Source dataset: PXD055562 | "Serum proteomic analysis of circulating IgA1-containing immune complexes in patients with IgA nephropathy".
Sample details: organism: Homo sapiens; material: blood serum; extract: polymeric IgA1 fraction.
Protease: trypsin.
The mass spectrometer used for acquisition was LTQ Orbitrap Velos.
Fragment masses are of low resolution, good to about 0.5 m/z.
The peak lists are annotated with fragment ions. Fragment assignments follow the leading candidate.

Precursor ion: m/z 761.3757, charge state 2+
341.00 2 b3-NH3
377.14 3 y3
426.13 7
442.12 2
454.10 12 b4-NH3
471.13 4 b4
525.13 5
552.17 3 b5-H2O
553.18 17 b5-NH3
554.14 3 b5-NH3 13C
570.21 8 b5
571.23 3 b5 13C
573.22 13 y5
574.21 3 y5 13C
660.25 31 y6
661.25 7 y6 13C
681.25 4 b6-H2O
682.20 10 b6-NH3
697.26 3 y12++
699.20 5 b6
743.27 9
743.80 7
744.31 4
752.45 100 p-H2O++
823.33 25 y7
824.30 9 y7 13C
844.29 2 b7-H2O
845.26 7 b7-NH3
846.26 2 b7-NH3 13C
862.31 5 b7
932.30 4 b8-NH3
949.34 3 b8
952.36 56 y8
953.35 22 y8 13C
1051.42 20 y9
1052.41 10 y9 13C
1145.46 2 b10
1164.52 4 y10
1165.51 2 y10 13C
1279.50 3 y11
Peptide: QNDLVEYSPVTEK
Estimated confidence: very strong
Also possible: nothing close
Mods: none | Chemical formula: C66H104N16O25 | Precursor error: +0.7 ppm | Bond coverage: 9 of 12 | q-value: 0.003 | Observed mass: 1520.737 Da